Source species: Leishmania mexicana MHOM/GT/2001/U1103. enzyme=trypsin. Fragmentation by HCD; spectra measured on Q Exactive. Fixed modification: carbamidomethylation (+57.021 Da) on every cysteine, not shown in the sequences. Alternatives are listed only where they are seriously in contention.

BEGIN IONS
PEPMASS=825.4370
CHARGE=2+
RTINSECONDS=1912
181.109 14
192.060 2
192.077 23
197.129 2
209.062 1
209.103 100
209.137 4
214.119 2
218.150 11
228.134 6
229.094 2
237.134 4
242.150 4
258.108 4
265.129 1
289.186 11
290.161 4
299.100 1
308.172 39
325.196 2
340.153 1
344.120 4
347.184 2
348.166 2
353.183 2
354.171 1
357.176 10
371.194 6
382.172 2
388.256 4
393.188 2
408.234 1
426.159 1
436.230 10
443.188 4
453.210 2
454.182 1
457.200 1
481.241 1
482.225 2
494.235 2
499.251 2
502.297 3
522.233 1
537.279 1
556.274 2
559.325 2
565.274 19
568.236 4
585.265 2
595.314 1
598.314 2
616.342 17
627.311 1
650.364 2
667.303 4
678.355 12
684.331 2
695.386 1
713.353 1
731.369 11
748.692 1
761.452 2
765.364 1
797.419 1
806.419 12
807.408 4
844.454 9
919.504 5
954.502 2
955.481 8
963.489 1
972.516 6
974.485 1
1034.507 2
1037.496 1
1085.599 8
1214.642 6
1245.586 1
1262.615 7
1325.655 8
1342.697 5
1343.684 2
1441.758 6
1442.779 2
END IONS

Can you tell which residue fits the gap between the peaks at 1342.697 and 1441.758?
Peak-to-peak difference 99.061; matches valine (V), residue mass 99.068.

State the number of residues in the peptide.
Peptide length = 16 residues.

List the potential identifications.
AHVQEIQIN[+0.9840]GGNVAAK
ID confidence: 0.99
Close rivals: none

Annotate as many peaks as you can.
{"209.103": "b2", "308.172": "b3", "565.274": "b5", "616.342": "y7", "181.109": "a2", "678.355": "b6", "806.419": "b7", "731.369": "y8", "218.150": "y2", "289.186": "y3", "436.230": "b4", "357.176": "int(VQE)", "844.454": "y9", "955.481": "y10-NH3", "1325.655": "y13-NH3", "1085.599": "y11", "1262.615": "b12", "972.516": "y10", "1214.642": "y12", "371.194": "int(QEI)", "1441.758": "y14", "228.134": "int(VQ)", "919.504": "b8", "1342.697": "y13", "290.161": "b3-H2O", "237.134": "int(HV)", "258.108": "int(QE)", "388.256": "y4", "242.150": "int(IQ)", "344.120": "int(N[+0.9840]GGN)", "502.297": "y5", "494.235": "int(HVQE)", "559.325": "y6", "353.183": "int(QEI-H2O)", "214.119": "int(NV)", "650.364": "a6", "229.094": "int(GGN)", "499.251": "int(QEIQ)", "1343.684": "b13-H2O", "1245.586": "b12-NH3", "537.279": "b10-H2O^2+", "408.234": "a4"}

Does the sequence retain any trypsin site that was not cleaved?
Missed sites: 0.

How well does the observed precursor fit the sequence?
The theoretical m/z is 825.4339, which gives an error of +3.7 ppm.